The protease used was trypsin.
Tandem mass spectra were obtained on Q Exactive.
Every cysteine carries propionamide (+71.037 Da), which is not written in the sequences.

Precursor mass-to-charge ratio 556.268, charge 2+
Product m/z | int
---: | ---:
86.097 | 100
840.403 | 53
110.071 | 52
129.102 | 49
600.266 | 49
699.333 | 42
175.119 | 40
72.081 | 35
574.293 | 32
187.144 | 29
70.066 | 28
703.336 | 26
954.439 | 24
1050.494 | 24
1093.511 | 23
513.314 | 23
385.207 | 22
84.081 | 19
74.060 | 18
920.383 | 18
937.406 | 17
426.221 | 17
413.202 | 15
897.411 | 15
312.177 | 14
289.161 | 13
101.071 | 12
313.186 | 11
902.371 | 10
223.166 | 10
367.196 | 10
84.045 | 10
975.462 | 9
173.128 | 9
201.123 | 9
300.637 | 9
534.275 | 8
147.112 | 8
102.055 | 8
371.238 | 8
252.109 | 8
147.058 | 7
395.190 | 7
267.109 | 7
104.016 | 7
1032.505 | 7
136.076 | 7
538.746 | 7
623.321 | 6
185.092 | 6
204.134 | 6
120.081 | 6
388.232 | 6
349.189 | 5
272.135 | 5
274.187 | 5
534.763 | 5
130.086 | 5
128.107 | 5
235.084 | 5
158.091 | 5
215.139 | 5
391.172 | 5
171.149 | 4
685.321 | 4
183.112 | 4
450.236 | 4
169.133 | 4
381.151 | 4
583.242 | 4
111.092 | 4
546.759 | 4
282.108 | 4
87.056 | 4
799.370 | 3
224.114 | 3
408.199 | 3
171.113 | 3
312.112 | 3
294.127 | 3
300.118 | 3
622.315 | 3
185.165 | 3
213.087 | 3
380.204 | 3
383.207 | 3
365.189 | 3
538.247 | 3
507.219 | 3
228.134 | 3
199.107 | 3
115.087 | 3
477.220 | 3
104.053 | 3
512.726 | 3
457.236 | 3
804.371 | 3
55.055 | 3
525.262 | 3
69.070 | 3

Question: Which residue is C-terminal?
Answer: Arginine, symbol R.

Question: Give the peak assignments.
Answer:
  175.119 y1 +R
  289.161 y2 +N
  426.221 y3 +H
  600.266 y4 +C
  300.637 y4++
  699.333 y5 +V
  457.236 y7++ +TI
  300.118 b3 +[Gln->pyro-Glu]-QST
  413.202 b4 +I
  158.091 y1-NH3
  272.135 y2-NH3
  583.242 y4-NH3
  282.108 b3-H2O
  395.190 b4-H2O
  920.383 b8-NH3
  84.045 a1
  385.207 a4
  72.081 Imm-V
  74.060 Imm-T
  86.097 Imm-L/I
  87.056 Imm-N
  101.071 Imm-Q
  110.071 Imm-H

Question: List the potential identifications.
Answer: [Gln->pyro-Glu]-QSTIVCHNR
Assignment confidence: secure
Could also be: none close

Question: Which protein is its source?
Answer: DNA damage-binding protein 1 (DDB1, Q16531), residues 255 to 263.

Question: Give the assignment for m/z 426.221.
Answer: m/z: 426.221 | Ion: y3 | Description: the last 3 residues (HNR), charge 1+